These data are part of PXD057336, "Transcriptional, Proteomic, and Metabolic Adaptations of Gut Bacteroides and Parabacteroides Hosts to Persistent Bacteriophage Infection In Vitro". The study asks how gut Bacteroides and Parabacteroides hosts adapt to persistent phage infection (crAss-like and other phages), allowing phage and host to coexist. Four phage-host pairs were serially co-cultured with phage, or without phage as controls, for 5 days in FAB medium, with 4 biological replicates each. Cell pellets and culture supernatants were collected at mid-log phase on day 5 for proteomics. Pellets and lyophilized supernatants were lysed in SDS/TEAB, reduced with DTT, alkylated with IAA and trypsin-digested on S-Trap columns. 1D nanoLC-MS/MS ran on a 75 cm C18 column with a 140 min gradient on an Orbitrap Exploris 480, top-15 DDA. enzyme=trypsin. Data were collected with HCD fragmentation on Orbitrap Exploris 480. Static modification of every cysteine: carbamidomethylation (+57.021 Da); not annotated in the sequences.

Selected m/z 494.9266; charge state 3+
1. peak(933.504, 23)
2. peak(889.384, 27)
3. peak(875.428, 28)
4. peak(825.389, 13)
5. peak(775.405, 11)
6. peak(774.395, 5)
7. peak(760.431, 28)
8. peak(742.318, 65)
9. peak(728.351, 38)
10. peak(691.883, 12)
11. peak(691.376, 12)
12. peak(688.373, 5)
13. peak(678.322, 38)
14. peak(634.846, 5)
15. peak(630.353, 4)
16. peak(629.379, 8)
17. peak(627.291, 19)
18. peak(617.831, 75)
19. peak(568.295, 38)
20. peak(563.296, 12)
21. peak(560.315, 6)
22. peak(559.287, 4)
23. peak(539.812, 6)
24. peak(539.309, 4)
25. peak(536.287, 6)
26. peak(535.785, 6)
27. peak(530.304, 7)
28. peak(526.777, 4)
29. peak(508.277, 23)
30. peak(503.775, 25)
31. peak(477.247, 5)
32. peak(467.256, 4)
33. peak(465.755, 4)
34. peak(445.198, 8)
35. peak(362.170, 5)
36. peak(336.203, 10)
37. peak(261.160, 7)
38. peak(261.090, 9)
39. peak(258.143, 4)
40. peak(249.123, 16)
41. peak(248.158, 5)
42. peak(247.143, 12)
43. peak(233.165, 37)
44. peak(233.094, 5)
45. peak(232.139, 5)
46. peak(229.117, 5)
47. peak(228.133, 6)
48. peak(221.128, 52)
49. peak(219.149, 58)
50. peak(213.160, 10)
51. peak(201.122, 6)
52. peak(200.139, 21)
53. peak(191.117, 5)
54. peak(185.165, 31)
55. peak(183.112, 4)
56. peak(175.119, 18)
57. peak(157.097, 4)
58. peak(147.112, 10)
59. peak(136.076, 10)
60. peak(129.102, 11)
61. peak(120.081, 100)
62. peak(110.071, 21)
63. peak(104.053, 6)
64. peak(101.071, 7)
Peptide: TFVEGIENVYRR
Assignment confidence: highly likely, 90%
Mods: none | Molecular formula: C66H103N19O20 | Theoretical neutral mass: 1481.7627 Da | Precursor mass error: -3.2 ppm | Cleavages seen: 4 of 11 | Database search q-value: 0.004 | Observed mass: 1481.758 Da | Residues whose order the peaks leave open: T1-F2, G5-R11
Explained peaks: [(175.119, "y1"), (503.775, "y8^2+"), (568.295, "y9^2+"), (617.831, "y10^2+"), (249.123, "b2"), (559.287, "y9-H2O^2+"), (221.128, "a2"), (120.081, "imm F"), (136.076, "imm Y")]
Likely interfering peptide: VFDGM[Oxidation]TFR (2+, m/z 494.73): b2 247.143, b3 362.170, y5 627.291, y6 742.318, y7 889.384